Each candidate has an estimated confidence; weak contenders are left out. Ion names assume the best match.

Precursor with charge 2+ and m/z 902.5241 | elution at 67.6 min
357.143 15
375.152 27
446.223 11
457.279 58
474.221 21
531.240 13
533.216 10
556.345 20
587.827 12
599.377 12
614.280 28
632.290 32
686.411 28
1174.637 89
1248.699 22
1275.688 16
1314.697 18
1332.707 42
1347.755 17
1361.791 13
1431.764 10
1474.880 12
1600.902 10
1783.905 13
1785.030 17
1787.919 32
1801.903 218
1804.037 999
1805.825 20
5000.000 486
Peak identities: y5 at 457.28 | y6 +V at 556.35 | y14 at 1361.79 | y15 +I at 1474.88 | b12 at 1248.70 | b13 +V at 1347.76 | b16 +PGV at 1600.90 | precursor at 1804.04
Proposed peptide: SLEIPRPIAGVDVPGVGK
Certainty: 0.90
Modifications: none; Formula: C81H138N22O24; Theoretical neutral mass: 1803.0254 Da; Precursor mass error: +4.6 ppm; Backbone bonds with an ion: 5 of 17; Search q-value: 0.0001; Precursor neutral mass: 1803.034 Da
Looks chimeric with: SDTAVGTPDYISPEILK [z=2] - b4 at 375.15 | b5 at 474.22 | b6 at 531.24 | y5 at 599.38 | b7 at 632.29 | y6 at 686.41 | y10 at 1174.64 | y11 at 1275.69 | y12 at 1332.71

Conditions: Organism(s): Adineta vaga. Recorded for this sample: material: whole animal soluble protein extract. The proteins were cleaved with trypsin. Note that the instrument was timsTOF Pro.